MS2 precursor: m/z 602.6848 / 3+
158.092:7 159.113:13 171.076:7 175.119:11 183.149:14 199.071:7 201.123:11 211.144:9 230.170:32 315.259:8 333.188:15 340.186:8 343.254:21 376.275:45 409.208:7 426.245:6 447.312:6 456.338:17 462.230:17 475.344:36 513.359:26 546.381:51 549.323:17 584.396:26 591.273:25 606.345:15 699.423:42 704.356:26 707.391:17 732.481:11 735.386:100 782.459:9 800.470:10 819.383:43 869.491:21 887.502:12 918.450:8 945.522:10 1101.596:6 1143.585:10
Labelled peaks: y1 +K(+229.16) 376.275 | y2 +V 475.344 | y3 +A 546.381 | y5 +SV 732.481 | b3 +(+229.16)-YGV 549.323 | b4 +G 606.345 | b5 +E 735.386 | b7 +PL 945.522 | b9-18 1143.585 | a5 707.391 | internal-EPL 340.186 | whole tag 230.170
Best hit: (+229.16)-YGVGEPLESVAVK(+229.16) [confident, 99%]
Formula: C77[13C]8H138N16[15N]2O24 | Error: -0.8 ppm | Explained intensity: 45% | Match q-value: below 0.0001 | Neutral mass: 1805.033 Da
Probable second peptide in the scan: (+229.16)-ILGADTSVDLEETGR, charge 3, m/z 602.32; its peaks: y1 175.119 | y3 333.188 | b2 456.338 | y4 462.230 | b3 513.359 | b4 584.396 | y5 591.273 | b5 699.423 | y6 704.356 | b6 800.470 | y7 819.383 | b7 887.502 | y8 918.450 | b9 1101.596

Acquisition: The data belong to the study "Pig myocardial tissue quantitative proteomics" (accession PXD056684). Sampled organism(s): Sus scrofa domesticus. Conditions of this sample: strain: Large White; material: myocardial tissue. Digestion protease: trypsin. Acquisition details: instrument Orbitrap Fusion, fragmentation HCD.